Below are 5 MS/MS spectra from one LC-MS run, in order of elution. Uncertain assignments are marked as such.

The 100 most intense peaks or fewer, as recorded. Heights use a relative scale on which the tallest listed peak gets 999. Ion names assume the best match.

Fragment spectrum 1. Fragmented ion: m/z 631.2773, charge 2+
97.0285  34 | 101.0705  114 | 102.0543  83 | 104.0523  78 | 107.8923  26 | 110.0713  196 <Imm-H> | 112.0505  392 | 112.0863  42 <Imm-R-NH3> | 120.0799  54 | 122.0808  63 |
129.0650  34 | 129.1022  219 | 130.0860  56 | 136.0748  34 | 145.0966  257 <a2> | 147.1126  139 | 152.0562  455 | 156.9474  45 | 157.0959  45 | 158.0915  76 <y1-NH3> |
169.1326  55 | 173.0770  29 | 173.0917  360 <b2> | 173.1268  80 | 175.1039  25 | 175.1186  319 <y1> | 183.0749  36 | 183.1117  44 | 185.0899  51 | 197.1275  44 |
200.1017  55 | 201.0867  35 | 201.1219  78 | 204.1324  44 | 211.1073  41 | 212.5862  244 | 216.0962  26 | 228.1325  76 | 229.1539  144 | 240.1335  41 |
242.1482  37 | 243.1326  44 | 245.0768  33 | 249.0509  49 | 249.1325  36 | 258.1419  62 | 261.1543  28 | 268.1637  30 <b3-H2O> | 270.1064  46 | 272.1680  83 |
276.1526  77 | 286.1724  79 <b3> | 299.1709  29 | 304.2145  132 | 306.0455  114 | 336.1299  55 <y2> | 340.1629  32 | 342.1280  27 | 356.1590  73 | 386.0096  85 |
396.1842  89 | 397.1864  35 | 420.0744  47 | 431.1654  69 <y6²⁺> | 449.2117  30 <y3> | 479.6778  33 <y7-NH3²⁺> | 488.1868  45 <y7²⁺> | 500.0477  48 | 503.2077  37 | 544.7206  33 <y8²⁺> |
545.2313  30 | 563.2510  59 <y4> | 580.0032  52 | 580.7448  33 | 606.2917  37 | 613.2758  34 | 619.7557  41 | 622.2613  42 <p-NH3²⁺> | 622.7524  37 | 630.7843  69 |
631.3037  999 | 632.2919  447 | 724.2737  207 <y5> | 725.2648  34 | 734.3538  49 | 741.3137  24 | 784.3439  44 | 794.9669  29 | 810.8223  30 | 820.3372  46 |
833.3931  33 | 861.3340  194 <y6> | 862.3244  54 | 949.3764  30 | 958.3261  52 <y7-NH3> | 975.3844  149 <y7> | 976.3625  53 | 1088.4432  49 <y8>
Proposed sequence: TALNHC[Carboxymethyl]NLC[Carboxymethyl]R with an M+1 precursor
Match confidence: almost certain, 99%
PTMs: carboxymethylation on C6 and carboxymethylation on C9; Monoisotopic mass: 1259.5387 Da; Observed mass: 1260.540 Da (M+1 peak)

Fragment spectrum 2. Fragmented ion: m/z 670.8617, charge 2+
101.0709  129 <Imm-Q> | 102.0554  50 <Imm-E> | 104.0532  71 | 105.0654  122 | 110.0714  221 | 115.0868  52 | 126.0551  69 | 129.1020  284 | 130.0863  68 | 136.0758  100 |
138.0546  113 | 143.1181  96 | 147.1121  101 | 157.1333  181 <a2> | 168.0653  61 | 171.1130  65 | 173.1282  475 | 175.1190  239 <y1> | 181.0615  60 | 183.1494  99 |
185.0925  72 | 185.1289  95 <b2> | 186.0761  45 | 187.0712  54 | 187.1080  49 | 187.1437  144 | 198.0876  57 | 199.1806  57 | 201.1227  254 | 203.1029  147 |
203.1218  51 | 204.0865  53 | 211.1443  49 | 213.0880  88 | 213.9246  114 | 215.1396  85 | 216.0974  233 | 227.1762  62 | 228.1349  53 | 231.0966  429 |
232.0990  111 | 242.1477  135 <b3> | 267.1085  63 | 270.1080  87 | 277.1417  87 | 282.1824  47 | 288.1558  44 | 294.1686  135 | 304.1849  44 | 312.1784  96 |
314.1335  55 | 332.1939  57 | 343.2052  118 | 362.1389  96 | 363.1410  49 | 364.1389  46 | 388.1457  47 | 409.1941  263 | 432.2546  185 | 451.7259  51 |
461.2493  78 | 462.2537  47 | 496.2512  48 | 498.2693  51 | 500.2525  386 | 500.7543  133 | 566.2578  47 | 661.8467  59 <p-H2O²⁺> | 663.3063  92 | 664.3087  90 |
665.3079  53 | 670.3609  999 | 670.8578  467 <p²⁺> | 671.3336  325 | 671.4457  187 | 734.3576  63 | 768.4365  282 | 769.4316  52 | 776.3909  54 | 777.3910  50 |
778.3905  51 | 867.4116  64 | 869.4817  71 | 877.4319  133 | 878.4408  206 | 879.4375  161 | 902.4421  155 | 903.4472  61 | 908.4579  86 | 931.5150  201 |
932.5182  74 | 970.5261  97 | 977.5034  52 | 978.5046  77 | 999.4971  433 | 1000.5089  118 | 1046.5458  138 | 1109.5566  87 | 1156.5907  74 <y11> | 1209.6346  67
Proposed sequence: AIGALTTQPESPR
Match confidence: about even, 45%
Could also be: other (about even, 55%)
Observed mass: 1339.709 Da

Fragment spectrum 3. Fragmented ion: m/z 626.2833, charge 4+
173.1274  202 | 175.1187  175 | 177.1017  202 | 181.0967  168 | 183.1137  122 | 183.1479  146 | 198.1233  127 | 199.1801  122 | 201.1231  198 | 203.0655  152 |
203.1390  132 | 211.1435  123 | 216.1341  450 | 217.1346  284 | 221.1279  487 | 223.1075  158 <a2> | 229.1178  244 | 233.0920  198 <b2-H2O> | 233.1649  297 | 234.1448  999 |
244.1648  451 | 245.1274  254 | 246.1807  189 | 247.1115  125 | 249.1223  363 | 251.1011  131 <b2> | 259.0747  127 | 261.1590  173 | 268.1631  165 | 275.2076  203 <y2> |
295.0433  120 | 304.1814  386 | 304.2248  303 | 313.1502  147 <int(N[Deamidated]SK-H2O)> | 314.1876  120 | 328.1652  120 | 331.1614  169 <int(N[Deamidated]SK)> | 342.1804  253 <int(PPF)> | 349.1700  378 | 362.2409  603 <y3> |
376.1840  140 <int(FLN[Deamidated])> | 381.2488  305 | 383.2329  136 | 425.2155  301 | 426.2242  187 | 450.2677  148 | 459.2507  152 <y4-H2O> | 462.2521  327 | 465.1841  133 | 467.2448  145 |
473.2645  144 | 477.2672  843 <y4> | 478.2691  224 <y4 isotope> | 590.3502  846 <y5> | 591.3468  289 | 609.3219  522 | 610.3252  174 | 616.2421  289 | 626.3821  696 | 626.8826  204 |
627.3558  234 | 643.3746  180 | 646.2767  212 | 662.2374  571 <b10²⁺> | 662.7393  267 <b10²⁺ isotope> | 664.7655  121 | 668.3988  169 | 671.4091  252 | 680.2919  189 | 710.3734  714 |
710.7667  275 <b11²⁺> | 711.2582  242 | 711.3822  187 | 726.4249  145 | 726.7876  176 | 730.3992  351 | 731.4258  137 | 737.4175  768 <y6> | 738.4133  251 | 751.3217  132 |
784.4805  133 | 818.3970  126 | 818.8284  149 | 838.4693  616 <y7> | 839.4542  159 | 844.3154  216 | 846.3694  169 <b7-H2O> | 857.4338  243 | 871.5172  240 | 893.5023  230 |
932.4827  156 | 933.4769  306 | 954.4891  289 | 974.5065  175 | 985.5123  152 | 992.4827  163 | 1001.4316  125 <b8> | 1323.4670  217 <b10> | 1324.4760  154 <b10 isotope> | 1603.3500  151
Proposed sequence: YSEHFSIHC[Carboxymethyl]C[Carboxymethyl]PPFTFLN[Deamidated]SKK
Match confidence: almost certain, 99%
PTMs: carboxymethylation on C9, carboxymethylation on C10 and deamidation on N17; Monoisotopic mass: 2501.1032 Da; Mass error: +0.4 ppm; Observed mass: 2501.104 Da

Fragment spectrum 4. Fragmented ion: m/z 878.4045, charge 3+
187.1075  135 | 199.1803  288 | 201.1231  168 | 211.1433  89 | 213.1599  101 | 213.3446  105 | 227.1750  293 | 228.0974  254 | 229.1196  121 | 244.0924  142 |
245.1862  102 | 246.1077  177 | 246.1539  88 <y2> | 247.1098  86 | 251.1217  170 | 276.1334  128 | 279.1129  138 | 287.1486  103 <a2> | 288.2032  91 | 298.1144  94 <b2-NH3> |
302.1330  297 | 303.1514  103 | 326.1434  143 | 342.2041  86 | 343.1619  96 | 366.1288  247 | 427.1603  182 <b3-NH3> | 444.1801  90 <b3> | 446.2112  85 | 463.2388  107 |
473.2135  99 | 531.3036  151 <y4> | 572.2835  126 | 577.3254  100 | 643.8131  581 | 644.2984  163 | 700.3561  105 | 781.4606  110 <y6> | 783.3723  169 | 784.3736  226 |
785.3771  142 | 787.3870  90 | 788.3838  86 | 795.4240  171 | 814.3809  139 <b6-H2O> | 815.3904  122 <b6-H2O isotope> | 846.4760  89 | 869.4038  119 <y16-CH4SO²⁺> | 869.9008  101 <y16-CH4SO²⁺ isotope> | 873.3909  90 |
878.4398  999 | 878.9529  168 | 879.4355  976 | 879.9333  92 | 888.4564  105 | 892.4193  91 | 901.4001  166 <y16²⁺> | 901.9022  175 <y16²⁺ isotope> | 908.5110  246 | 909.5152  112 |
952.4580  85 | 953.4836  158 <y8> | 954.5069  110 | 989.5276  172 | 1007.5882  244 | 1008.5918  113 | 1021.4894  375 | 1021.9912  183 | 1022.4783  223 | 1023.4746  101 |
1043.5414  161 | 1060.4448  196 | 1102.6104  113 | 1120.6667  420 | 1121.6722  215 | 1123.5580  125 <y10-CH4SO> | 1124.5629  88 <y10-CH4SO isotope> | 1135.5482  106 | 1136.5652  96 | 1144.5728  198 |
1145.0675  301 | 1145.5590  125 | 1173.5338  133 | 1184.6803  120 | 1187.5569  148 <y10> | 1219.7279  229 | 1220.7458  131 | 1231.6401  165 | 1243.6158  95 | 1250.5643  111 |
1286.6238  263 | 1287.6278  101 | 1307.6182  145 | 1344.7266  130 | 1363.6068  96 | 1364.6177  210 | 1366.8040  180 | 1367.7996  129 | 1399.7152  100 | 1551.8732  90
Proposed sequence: QWEFQIGPC[Carboxymethyl]EGISM[Oxidation]GDHLWVAR
Match confidence: about even, 50%
Could also be: other (about even, 50%)
Observed mass: 2632.192 Da

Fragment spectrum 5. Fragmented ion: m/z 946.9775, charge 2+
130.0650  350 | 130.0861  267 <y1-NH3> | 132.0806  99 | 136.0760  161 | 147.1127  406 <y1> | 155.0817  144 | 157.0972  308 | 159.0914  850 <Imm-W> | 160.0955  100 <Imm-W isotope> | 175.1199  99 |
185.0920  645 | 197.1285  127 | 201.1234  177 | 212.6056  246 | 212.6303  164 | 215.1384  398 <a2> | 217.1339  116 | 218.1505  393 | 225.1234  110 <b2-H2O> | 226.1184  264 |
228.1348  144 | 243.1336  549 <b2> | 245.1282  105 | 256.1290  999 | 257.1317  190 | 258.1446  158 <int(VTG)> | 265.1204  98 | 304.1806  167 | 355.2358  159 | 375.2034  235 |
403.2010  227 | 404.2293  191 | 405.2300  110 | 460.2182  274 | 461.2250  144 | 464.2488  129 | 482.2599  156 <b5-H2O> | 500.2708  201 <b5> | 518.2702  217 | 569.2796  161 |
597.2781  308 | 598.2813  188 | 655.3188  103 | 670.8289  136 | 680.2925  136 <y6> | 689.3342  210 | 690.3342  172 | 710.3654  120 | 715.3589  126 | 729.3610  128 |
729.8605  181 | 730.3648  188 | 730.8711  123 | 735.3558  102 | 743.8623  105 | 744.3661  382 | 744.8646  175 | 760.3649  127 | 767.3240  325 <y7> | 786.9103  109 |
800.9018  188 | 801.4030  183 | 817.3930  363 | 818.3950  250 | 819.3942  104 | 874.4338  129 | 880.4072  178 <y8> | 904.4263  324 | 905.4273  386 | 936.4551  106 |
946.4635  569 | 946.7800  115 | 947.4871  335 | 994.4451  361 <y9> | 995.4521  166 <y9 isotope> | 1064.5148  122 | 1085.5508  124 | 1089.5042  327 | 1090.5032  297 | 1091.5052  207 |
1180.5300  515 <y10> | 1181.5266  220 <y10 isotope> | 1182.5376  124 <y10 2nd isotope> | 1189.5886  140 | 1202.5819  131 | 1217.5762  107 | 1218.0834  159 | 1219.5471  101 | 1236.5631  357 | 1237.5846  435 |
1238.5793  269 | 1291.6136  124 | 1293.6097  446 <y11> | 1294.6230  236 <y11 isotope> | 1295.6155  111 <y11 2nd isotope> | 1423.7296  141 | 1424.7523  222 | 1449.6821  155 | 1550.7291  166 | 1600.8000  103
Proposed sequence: ELVTGVLWNLSSC[Carboxymethyl]DAVK with an M+1 precursor
Match confidence: almost certain, 98%
PTMs: carboxymethylation on C13; Monoisotopic mass: 1890.9397 Da; Observed mass: 1891.940 Da (M+1 peak)

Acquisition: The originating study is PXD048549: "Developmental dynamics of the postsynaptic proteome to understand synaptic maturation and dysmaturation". The study covers Callithrix jacchus and Mus musculus. The study tracks how the protein composition of the postsynaptic density changes during brain development in mice (2 to 12 weeks) and common marmosets (0 to 24 months) using label-free proteomics of purified postsynaptic density fractions. This dataset holds a single marmoset brain run, so it supports no within-dataset comparison. Sample details: health: normal; time: adult; extract: postsynaptic density fraction. The digesting enzyme was trypsin. The instrument in this experiment was Q Exactive HF-X; ions were fragmented by HCD.